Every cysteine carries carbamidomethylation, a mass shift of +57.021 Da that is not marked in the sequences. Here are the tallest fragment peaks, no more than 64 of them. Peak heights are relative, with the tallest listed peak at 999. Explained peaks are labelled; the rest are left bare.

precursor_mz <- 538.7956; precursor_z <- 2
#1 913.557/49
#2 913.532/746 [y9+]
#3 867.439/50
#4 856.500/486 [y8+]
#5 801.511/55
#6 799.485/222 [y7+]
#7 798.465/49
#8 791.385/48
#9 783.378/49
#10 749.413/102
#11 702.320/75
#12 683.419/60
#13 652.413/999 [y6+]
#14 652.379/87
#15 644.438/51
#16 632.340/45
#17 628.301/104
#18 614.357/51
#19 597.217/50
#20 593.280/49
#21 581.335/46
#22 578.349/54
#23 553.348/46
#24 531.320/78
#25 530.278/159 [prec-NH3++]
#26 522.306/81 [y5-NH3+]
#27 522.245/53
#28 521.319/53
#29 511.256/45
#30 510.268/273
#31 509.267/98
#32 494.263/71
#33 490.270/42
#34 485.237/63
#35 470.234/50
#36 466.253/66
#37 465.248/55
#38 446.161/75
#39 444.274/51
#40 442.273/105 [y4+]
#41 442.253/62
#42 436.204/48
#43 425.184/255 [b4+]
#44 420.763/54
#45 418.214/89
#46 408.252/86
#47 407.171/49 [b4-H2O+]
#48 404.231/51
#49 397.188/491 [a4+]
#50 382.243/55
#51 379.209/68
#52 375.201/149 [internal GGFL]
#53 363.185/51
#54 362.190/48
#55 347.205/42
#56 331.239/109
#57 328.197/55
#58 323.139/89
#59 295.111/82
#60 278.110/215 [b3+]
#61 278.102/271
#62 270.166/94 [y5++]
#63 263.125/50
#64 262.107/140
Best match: YGGFLPGIRP, probability 99%
Formula: C52H77N13O12; Monoisotopic mass: 1075.5815 Da; Mass error: -4.5 ppm; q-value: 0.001; Protein: Protein translocase subunit SecY (secY, A0A0H3C710); Position in protein: 355-364; Protein's organism: Caulobacter vibrioides; Neutral mass: 1075.577 Da; Peptide ends: one end was not made by the enzyme

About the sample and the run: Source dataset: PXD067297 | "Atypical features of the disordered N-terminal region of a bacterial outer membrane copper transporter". The sample comes from Caulobacter vibrioides NA1000. Experimental condition: strain: NA1000; medium: PYE. Proteins were proteolysed with trypsin. Instrument = timsTOF Pro.